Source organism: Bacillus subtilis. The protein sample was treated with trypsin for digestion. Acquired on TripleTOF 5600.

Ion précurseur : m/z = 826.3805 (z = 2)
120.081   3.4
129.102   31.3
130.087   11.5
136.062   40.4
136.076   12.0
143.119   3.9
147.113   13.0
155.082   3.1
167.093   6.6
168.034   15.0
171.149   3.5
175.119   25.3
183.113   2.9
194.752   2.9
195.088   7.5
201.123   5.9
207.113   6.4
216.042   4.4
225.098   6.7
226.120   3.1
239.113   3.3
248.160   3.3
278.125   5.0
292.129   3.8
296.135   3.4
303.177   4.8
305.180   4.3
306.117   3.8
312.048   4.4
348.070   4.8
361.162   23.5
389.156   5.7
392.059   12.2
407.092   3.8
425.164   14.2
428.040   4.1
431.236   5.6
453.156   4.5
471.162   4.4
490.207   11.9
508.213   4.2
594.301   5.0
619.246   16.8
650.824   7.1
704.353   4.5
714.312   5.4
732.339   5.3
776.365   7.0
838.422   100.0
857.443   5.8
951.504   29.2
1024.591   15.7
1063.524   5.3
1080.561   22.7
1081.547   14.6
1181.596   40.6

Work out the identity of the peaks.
{"y1": 175.12, "y2": 303.18, "y3": 431.24, "y4": 594.30, "y6": 838.42, "y7": 951.50, "y9": 1181.60, "b4": 471.16, "y8-NH3": 1063.52, "y10-H2O^2+": 650.82, "b4-H2O": 453.16, "b5-CH4SO": 508.21, "int GH-CO": 167.09, "int GH": 195.09, "int HT": 239.11, "int GHT-H2O": 278.13, "int YQ": 292.13, "int GHT": 296.14, "F immonium": 120.08, "Y immonium": 136.08}

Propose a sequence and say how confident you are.
EM[Oxidation]GHTELPFYQQR 99%

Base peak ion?
The ion at m/z 838.422 is y6, corresponding to the last 6 residues (PFYQQR), charge 1+.

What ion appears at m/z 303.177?
At m/z 303.177: y2, corresponding to the last 2 residues (QR), charge 1+.